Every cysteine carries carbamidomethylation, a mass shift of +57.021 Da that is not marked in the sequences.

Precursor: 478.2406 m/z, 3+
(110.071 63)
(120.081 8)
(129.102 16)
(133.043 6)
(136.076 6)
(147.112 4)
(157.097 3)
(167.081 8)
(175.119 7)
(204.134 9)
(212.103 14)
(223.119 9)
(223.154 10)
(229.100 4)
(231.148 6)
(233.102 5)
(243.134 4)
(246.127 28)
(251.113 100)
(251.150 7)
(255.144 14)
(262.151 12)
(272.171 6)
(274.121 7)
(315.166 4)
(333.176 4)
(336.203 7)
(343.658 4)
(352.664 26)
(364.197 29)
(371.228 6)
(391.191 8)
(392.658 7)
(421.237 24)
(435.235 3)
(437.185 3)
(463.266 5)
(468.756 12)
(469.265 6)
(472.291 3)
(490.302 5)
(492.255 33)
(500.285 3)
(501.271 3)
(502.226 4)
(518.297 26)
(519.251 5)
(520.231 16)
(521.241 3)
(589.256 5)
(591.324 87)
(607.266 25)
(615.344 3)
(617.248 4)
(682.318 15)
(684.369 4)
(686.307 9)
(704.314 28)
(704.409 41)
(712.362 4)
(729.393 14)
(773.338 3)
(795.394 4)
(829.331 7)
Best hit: KIEFPNPSEESR, near certain
Mods: none | Elemental formula: C62H97N17O22 | Error: +0.4 ppm | Share of listed intensity explained: 25% | Backbone bonds with an ion: 9 of 11 | Order not fixed by the main ion series: K1-E3
Peak annotations:
175.119,y1
262.151,y2
391.191,y3
520.231,y4
607.266,y5
704.314,y6
352.664,y6^2
371.228,b3
518.297,b4
615.344,b5
729.393,b6
502.226,y4-18
589.256,y5-18
686.307,y6-18
343.658,y6-18^2
500.285,b4-18
501.271,b4-17
712.362,b6-17
490.302,a4
120.081,F immonium

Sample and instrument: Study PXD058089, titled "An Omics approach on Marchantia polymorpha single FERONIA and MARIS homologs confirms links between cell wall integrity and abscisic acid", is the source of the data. The origin of the sample is Marchantia polymorpha. Recorded for this sample: run type: fraction series; material: thallus with rhizoids; pooled conditions: Tak-1, Tak-2, Mpfer-1, Mpmri-1; extract: strong cation exchange fractionation; fraction: SCX fraction 8. The digesting enzyme was trypsin. Which instrument and fragmentation? Q Exactive Plus and HCD.